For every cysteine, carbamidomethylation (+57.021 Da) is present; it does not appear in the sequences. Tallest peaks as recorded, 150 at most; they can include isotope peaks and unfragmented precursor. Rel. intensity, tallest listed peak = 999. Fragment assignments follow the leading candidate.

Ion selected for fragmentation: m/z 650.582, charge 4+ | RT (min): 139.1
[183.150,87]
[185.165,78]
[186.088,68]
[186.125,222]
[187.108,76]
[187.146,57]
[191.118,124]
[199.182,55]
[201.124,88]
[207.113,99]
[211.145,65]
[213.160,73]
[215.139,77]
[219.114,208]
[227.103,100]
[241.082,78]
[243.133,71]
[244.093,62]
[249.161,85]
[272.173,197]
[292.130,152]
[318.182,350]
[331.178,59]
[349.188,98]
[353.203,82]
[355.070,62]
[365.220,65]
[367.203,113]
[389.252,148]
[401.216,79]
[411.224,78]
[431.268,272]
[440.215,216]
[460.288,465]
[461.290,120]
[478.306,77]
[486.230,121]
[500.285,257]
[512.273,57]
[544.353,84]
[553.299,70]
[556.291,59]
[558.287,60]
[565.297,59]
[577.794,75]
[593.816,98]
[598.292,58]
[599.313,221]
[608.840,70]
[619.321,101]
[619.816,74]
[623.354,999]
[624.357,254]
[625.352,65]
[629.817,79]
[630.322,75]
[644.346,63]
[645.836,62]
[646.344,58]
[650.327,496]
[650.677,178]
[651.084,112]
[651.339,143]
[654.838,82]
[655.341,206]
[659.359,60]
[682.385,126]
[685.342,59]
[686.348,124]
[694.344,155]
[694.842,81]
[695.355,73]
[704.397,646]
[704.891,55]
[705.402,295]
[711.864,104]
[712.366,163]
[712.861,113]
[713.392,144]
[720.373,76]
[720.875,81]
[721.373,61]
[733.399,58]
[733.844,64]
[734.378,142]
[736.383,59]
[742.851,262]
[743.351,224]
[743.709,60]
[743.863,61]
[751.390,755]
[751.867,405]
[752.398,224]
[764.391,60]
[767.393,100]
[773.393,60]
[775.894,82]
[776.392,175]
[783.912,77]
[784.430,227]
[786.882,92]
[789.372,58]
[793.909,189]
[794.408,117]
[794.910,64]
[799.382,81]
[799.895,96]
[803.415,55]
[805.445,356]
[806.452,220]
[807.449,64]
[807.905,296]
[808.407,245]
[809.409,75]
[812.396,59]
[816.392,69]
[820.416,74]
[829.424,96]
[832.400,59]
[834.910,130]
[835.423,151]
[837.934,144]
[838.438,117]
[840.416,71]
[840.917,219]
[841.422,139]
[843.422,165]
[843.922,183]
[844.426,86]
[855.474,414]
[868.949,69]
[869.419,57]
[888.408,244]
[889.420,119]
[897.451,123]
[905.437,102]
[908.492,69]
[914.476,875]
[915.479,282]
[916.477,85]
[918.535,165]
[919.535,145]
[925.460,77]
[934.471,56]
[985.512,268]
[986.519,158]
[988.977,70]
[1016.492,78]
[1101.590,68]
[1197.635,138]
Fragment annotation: y3 = 389.252; y4 = 460.288; y5 = 623.354; y7 = 914.476; y8 = 985.512; b4 = 486.230; b5 = 599.313; b6 = 686.348; b8 = 888.408; b9 = 1016.492; b10++ = 565.297; b11++ = 629.817; b12++ = 694.344; b14++ = 807.905; b15++ = 843.422; b17++ = 988.977; y3-H2O++ = 186.125; y6-H2O = 733.399; y6-NH3 = 734.378; y6-H2O++ = 367.203; y7-NH3 = 897.451; b10-H2O++ = 556.291; b12-H2O++ = 685.342; b13-NH3++ = 742.851; b14-NH3++ = 799.382; b15-NH3++ = 834.910; y4 M+1 = 461.290; y5 M+1 = 624.357; b11++ M+1 = 630.322; b12++ M+1 = 694.842; b13-NH3++ M+1 = 743.351; b14++ M+1 = 808.407; b15++ M+1 = 843.922; b15++ M+2 = 844.426; y7 M+1 = 915.479; y7 M+2 = 916.477; y8 M+1 = 986.519
Call: AREELSSDKLEENIAYQYATIR
ID confidence: 99%
Mods: none; Chemical formula: C112H179N31O40; Theoretical neutral mass: 2598.2926 Da; Intensity explained: 34%; Source protein: Glucose-6-phosphate isomerase (pgi, A0AA40JMI2); Residues: 231-252

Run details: The sample analysed here came from Staphylococcus aureus. Proteins were digested with trypsin.